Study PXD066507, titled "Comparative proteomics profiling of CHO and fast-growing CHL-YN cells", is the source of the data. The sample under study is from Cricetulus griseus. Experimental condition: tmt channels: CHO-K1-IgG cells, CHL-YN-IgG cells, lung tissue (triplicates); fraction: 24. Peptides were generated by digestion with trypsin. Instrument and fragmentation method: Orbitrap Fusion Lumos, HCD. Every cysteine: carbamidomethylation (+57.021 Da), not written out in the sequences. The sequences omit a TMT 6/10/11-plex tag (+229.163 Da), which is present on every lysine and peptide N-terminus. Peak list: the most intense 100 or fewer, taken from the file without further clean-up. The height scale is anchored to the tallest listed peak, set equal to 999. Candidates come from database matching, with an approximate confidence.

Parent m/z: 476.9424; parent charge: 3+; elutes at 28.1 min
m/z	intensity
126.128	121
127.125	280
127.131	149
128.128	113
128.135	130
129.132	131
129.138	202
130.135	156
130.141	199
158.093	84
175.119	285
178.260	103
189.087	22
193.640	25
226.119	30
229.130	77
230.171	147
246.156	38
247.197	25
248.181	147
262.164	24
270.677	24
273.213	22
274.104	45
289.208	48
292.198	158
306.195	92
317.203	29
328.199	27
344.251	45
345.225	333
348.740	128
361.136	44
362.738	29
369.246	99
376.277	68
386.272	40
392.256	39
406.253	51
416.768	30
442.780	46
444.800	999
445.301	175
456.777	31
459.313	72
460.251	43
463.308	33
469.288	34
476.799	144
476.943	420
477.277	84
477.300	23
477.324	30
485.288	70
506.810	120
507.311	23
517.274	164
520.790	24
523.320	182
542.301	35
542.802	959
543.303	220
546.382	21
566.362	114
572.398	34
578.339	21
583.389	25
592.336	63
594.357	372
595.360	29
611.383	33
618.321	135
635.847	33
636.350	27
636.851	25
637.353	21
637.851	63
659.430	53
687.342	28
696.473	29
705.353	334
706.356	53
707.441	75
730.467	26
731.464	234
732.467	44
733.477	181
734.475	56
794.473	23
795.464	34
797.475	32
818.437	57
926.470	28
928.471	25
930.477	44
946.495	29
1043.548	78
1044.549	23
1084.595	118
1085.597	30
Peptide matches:
* RPGAISTGDVAR (confident)
PTMs: only the fixed ones
Elemental formula: C57[13C]4H106N19[15N]O19
Error: +0.4 ppm
Intensity explained: 63%
Cleavages seen: 11 of 11
Source protein: Large ribosomal subunit protein uL3m (Mrpl3, A0A8C2MBR8)
Protein positions: 239-250
Measured neutral mass: 1427.805 Da
Stretches of unproven order: none
What each peak is:
542.802	b9++
476.943	parent+++
594.357	b4-NH3
705.353	y7
345.225	y3
175.119	y1
127.125	reporter
543.303	b9++ isotope
129.138	reporter
130.141	reporter
523.320	b3-NH3
517.274	y5
130.135	reporter
127.131	reporter
230.171	cleaved tag
618.321	y6
129.132	reporter
128.135	reporter
126.128	reporter
1084.595	b9
128.128	reporter
306.195	b4++
158.093	y1-NH3
477.277	parent+++ isotope
1043.548	y11
229.130	y2-NH3
707.441	b5-NH3
485.288	b8++
592.336	b10++
818.437	y8
706.356	y7 isotope
406.253	b6++
274.104	int TGD
361.136	int STGD
460.251	y4
386.272	b1
246.156	y2
611.383	b4
456.777	b7++
1085.597	b9 isotope
226.119	int PGA
362.738	b5++
946.495	y10
595.360	b4-NH3 isotope
687.342	y7-H2O
328.199	y3-NH3
193.640	b1++
583.389	a4
262.164	b3-NH3++
270.677	b3++
1044.549	y11 isotope
794.473	b6-NH3
189.087	int ST